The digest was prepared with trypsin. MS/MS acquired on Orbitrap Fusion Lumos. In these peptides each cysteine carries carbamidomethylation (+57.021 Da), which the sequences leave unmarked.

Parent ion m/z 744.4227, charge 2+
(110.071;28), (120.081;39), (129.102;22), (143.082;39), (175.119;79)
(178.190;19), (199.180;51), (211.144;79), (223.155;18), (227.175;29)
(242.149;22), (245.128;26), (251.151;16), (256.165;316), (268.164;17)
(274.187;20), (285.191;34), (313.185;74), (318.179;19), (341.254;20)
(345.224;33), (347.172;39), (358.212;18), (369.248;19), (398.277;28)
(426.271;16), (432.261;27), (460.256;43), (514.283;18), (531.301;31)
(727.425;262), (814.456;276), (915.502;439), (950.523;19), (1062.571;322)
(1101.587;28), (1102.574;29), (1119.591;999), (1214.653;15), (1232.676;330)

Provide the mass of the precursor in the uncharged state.
That works out to 1486.831 Da: (m/z − 1.00728) × 2.

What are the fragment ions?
[(175.119, "y1"), (274.187, "y2"), (345.224, "y3"), (531.301, "y4"), (727.425, "y6"), (814.456, "y7"), (915.502, "y8"), (1062.571, "y9"), (1119.591, "y10"), (1232.676, "y11"), (143.082, "b2"), (256.165, "b3"), (369.248, "b4"), (426.271, "b5"), (1214.653, "b12"), (1101.587, "y10-H2O"), (1102.574, "y10-NH3"), (341.254, "a4"), (398.277, "a5"), (199.180, "internal IL-CO"), (227.175, "internal IL"), (318.179, "internal LGF"), (120.081, "Imm-F")]

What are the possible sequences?
- AAILGFTSPVWAVR 99%

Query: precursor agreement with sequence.
theoretical_mz=744.4221; error=+0.8 ppm.